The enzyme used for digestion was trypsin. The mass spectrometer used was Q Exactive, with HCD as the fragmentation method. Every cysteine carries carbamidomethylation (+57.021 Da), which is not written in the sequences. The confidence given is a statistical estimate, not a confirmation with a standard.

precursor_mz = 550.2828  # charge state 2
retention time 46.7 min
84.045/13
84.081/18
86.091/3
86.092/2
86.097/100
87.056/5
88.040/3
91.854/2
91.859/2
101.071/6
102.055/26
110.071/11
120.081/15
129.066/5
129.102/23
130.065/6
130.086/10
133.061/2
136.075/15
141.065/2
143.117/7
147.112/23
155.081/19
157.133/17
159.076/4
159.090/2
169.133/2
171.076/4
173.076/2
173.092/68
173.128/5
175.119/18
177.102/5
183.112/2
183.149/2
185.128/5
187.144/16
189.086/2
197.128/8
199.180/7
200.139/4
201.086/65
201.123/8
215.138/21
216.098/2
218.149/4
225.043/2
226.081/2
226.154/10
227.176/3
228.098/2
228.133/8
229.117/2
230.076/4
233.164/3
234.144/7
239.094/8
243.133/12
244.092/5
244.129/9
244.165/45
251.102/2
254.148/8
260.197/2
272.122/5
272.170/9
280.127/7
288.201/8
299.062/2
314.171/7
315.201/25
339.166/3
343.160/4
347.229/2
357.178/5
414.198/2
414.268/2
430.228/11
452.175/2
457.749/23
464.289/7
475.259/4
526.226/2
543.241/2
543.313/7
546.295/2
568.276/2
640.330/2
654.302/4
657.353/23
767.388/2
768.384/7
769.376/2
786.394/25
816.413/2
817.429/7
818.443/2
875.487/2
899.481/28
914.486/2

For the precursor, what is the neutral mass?
1098.551 Da, from (m/z − 1.00728) × 2.

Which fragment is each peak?
147.112 -> y1 +K; 244.165 -> y2 +P; 315.201 -> y3 +A; 430.228 -> y4 +D; 543.313 -> y5 +L; 657.353 -> y6 +N; 786.394 -> y7 +E; 899.481 -> y8 +L; 201.086 -> b2 +AE; 314.171 -> b3 +L; 129.102 -> y1-18; 130.086 -> y1-17; 226.154 -> y2-18; 640.330 -> y6-17; 768.384 -> y7-18; 769.376 -> y7-17; 173.092 -> a2; 200.139 -> int(NL-28); 201.123 -> int(LD-28); 215.138 -> int(EL-28); 216.098 -> int(EN-28); 226.081 -> int(EN-18); 228.133 -> int(NL); 229.117 -> int(LD); 243.133 -> int(EL); 244.092 -> int(EN); 339.166 -> int(LEN-18); 343.160 -> int(NLD); 357.178 -> int(LEN); 414.198 -> int(NLDA); 84.045 -> E-18 immonium; 84.081 -> K-17 immonium; 86.097 -> L/I immonium; 87.056 -> N immonium; 88.040 -> D immonium; 102.055 -> E immonium

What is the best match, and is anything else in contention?
1) AELENLDAPK: 99%

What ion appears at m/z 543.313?
The m/z 543.313 peak is y5, meaning the last 5 residues (LDAPK), charge 1+.

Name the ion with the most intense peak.
At m/z 86.097: L/I immonium, corresponding to the immonium ion of leucine or isoleucine.

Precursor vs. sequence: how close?
With a calculated m/z of 550.2851, the error comes to -4.2 ppm.

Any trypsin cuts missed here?
Zero.